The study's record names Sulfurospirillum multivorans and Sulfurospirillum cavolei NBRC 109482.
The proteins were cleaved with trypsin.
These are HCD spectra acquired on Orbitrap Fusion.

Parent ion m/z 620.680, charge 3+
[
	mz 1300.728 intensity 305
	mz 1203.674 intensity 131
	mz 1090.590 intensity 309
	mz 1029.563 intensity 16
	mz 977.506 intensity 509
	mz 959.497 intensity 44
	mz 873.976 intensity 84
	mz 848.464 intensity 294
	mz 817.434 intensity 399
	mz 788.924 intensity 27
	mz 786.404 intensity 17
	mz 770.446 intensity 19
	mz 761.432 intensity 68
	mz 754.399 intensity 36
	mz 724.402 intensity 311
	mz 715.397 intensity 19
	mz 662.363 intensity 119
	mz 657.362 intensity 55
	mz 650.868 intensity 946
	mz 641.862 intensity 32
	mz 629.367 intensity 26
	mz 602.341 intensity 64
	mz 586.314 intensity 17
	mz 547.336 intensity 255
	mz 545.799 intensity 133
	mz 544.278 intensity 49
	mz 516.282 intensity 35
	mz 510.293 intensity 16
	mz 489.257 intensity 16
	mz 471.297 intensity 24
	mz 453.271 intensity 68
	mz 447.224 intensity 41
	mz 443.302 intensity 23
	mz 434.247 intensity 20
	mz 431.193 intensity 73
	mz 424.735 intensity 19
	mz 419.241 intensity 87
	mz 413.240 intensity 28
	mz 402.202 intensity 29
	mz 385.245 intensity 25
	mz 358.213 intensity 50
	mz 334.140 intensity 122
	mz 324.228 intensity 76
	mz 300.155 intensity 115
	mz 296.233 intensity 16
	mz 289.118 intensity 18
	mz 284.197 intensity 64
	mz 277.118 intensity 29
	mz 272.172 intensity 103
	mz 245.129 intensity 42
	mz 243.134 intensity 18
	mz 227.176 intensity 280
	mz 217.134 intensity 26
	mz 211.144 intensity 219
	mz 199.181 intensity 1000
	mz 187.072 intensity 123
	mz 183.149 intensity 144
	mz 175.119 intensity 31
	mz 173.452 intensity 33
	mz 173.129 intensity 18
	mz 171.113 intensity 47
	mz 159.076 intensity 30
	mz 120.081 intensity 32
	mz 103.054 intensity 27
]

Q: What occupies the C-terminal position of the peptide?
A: Residue: arginine (R).

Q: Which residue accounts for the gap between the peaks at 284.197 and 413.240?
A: The gap comes to 129.043. The residue that fits is glutamate (E), residue mass 129.043.

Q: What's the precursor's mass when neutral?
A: Using (m/z − 1.00728) × 3, the mass is 1859.018 Da.

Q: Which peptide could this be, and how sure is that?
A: LLGEFPLIESVDKFPR (prob. 0.99)

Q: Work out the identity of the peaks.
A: 120.081 is imm. F | 159.076 is internal-GE-CO | 171.113 is internal-LG | 175.119 is y1 | 183.149 is internal-PL-CO | 187.072 is internal-GE | 199.181 is a2 | 211.144 is internal-PL | 217.134 is internal-FP-CO | 227.176 is b2 | 243.134 is internal-IE | 245.129 is internal-FP | 272.172 is y2 | 277.118 is internal-EF | 284.197 is b3 | 300.155 is internal-LGE | 324.228 is internal-PLI | 334.140 is internal-GEF | 358.213 is internal-FPL | 385.245 is a4 | 413.240 is b4 | 419.241 is y3 | 424.735 is y7(2+) | 431.193 is internal-GEFP | 447.224 is internal-LGEF | 453.271 is internal-PLIE | 471.297 is internal-FPLI | 489.257 is y8(2+) | 545.799 is y9(2+) | 547.336 is y4 | 602.341 is y10(2+) | 629.367 is a6 | 641.862 is y11-H2O(2+) | 650.868 is y11(2+) | 657.362 is b6 | 662.363 is y5 | 715.397 is y12-H2O(2+) | 724.402 is y12(2+) | 761.432 is y6 | 770.446 is b7 | 788.924 is y13(2+) | 817.434 is y14(2+) | 848.464 is y7 | 873.976 is y15(2+) | 959.497 is y8-H2O | 977.506 is y8 | 1090.590 is y9 | 1203.674 is y10 | 1300.728 is y11

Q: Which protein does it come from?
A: 2,3,4,5-tetrahydropyridine-2,6-dicarboxylate N-succinyltransferase (dapD, A0AA86E3B5, Sulfurospirillum multivorans), residues 202 to 217.

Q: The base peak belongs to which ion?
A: The signal at m/z 199.181 is annotated a2: the first 2 residues (LL), charge 1+, minus CO.

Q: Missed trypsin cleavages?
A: 1 left uncut: after K13.

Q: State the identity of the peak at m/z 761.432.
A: The peak at m/z 761.432 is assigned to y6, which represents the last 6 residues (VDKFPR), charge 1+.